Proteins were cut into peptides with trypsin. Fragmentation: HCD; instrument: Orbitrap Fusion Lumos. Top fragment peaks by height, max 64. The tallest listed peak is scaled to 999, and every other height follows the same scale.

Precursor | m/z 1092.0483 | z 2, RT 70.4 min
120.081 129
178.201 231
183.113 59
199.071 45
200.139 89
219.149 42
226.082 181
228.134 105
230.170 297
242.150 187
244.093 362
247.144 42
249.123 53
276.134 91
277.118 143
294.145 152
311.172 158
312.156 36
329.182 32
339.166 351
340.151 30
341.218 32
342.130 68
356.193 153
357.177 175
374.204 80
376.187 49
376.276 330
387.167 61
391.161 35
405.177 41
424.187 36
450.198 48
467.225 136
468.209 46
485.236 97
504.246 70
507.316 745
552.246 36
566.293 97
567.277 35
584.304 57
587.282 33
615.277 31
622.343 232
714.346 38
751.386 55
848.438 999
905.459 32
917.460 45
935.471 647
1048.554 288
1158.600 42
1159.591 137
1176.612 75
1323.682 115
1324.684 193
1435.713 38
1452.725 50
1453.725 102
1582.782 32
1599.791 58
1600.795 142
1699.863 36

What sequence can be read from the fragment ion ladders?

The precursor's neutral mass is 2182.082 Da, given m/z 1092.0483 and charge 2+.

For the y series, read from the C-terminus and start from water plus a proton (19.018):
y1 376.276: +357.258 = K(+229.16)
y2 507.316: +131.040 = M
y3 622.343: +115.027 = D
y4 751.386: +129.043 = E
y5 848.438: +97.052 = P
y6 935.471: +87.033 = S
y7 1048.554: +113.083 = L/I
y8 1176.612: +128.058 = Q
y9 1323.682: +147.070 = F
y10 1452.725: +129.043 = E
y11 1599.791: +147.066 = F
Delta (MH+ - last y): 583.30 = an unread stretch

b ions, from the N-terminus, starting at a proton (1.007):
b2 244.093: +243.086 = a gap (could be D + Q, or E + N, or G + W, in either order)
b3 357.177: +113.084 = L/I
b4 485.236: +128.059 = Q
b5 584.304: +99.068 = V

Sequence with mass gaps: <243.086>LQVFEFQLSPEDMK[+229.1629]. Each L may be isoleucine.

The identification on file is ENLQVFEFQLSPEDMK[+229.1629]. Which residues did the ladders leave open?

The gap of 243.086 is EN, calculated 243.086.
Its calculated mass is 2182.082 Da, and the precursor gives 2182.082.

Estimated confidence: almost certain
Peak labels: immonium F at 120.081, int. NL-CO at 200.139, int. VF-CO at 219.149, b2-H2O at 226.082, int. NL at 228.134, cleaved tag at 230.170, int. LQ at 242.150, b2 at 244.093, int. VF at 247.144, int. FE-CO at 249.123, int. FQ at 276.134, int. FE at 277.118, a3 at 329.182, b3-H2O at 339.166, b3-NH3 at 340.151, int. LQV at 341.218, int. PED at 342.130, int. NLQ at 356.193, b3 at 357.177, int. VFE at 376.187, y1 at 376.276, int. EFQ-H2O at 387.167, int. EFQ at 405.177, int. FEF at 424.187, b4-H2O at 467.225, b4-NH3 at 468.209, b4 at 485.236, int. QVFE at 504.246, y2 at 507.316, int. FEFQ at 552.246, b5-H2O at 566.293, b5-NH3 at 567.277, b5 at 584.304, y3 at 622.343, b6-NH3 at 714.346, y4 at 751.386, y5 at 848.438, y6-H2O at 917.460, y6 at 935.471, y7 at 1048.554, y8-H2O at 1158.600, y8-NH3 at 1159.591, y8 at 1176.612, y9 at 1323.682, y10 at 1452.725, y11 at 1599.791